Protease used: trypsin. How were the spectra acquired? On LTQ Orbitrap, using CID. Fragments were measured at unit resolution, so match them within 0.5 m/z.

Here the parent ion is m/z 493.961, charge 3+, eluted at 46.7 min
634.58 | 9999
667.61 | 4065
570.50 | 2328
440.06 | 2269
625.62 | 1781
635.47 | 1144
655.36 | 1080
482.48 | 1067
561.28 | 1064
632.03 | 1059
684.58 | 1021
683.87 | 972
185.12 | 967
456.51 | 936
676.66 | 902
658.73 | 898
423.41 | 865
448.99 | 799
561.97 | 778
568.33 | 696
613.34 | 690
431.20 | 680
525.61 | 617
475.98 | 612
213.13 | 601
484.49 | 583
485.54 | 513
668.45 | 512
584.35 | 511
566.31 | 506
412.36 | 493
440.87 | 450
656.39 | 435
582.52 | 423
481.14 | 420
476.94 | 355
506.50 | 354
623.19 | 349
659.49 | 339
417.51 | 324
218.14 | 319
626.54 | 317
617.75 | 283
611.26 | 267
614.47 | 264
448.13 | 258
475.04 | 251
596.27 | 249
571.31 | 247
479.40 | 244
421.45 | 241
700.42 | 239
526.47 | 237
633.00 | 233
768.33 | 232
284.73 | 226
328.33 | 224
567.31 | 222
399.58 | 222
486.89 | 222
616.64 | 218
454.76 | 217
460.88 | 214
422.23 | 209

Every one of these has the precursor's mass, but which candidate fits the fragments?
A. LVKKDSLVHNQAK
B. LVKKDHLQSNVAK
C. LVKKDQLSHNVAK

The answer is C, LVKKDQLSHNVAK. Counting the matched b and y ions gives 11 for A, 14 for B and 19 for C.

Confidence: confident
Ions assigned: [(185.12, "a2"), (213.13, "b2"), (218.14, "y2"), (423.41, "y11+++"), (431.20, "y4"), (456.51, "y12+++ or b8++"), (561.28, "y10-H2O++"), (568.33, "y5"), (570.50, "y10++"), (584.35, "b5"), (632.03, "b11++"), (634.58, "y11++"), (655.36, "y6"), (656.39, "y6 13C"), (667.61, "b12++"), (683.87, "y12++")]